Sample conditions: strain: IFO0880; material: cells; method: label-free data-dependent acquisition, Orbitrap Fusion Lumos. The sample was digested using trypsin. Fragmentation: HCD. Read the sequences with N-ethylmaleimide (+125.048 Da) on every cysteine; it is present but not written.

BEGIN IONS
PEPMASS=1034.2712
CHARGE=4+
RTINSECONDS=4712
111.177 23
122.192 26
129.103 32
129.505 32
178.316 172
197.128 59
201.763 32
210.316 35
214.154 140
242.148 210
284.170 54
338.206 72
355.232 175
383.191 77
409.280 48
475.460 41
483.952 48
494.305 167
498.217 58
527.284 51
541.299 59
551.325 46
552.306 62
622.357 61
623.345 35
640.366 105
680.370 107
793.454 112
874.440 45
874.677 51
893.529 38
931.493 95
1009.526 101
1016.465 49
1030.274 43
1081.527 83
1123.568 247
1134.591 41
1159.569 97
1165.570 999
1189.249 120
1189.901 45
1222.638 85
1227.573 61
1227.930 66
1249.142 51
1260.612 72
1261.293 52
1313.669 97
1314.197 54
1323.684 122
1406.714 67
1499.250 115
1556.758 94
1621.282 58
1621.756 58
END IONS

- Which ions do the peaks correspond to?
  {"129.10": "y1-H2O+", "214.15": "a2+", "242.15": "b2+", "284.17": "y2+", "338.21": "b3-NH3+", "355.23": "b3+", "383.19": "internal VDAP", "494.31": "y4+", "498.22": "internal PGVED", "622.36": "b6-H2O+", "623.35": "y5+", "640.37": "b6+", "680.37": "y6+", "793.45": "y7+", "931.49": "y18++", "1009.53": "y9+", "1123.57": "y10+", "1134.59": "y21++", "1165.57": "y32+++", "1189.25": "y33+++", "1222.64": "y11+", "1249.14": "y23++", "1260.61": "y35+++", "1313.67": "y24++", "1323.68": "y12+", "1406.71": "y25++", "1499.25": "y27++", "1556.76": "y28++", "1621.28": "y29++"}

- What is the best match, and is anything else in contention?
  1. QLIVDAPGVEDGQWEQTYDKPTGGILTVNSELGEPIHK, probability 99%